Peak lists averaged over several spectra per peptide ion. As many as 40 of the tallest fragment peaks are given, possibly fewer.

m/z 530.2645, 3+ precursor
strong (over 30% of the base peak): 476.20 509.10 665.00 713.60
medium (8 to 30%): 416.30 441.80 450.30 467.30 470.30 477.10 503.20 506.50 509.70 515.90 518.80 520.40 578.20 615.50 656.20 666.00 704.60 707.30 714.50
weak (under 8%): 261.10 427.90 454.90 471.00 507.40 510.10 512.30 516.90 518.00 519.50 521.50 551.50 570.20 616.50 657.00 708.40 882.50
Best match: YPVKAPPEEQQM(+15.99)R - 99%
Formula: C69H109N19O22S | Theoretical neutral mass: 1587.7715 Da | From protein: Regulating synaptic membrane exocytosis protein 1 (Rims1, Q9JIR4) | Stretches of unproven order: P7-E8, Q11-R13
Identified fragments: y3+ 450.30, y4+ 578.20, y5+ 707.30, y7++ 467.30, y8++ 515.90, y9++ 551.50, y10++ 615.50, y11++ 665.00, y12++ 713.60, y12+++ 476.20, b2+ 261.10, b8+ 882.50, b8++ 441.80, b9++ 506.50, b10++ 570.20, y5+ 13C 708.40

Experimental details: Taxonomy: Rattus norvegicus. Precursor fragmentation: CID. MS2 resolution: low (0.5 m/z tolerance).